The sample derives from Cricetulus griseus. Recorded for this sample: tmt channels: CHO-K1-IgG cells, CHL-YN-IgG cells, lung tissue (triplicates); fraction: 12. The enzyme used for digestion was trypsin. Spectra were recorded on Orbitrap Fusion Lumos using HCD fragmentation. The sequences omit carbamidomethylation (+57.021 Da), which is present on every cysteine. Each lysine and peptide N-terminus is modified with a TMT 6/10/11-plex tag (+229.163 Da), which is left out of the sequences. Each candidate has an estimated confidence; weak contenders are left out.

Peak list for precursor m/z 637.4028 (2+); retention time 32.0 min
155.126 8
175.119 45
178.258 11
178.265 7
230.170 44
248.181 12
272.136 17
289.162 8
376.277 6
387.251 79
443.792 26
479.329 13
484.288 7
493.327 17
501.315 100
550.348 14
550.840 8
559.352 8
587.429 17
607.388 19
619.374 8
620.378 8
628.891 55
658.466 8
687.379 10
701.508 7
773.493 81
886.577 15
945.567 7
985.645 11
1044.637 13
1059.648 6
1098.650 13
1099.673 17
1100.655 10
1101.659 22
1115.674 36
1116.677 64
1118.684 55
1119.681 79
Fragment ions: {"y4": 501.315, "b3": 773.493, "p-NH3++": 628.891, "y1": 175.119, "cleaved tag": 230.170, "b4++": 443.792, "b1": 587.429, "b5++": 493.327, "y2-NH3": 272.136, "b4": 886.577, "b6++": 550.348, "b5": 985.645, "y6": 687.379, "y2": 289.162, "b2": 658.466, "y4-NH3": 484.288}
Suggested sequence: KADLVNR
Confidence: high, 99%
Modifications: only the fixed ones
Chemical formula: C50[13C]8H102N14[15N]2O15
Theoretical neutral mass: 1272.7920 Da
Matched intensity: 48%
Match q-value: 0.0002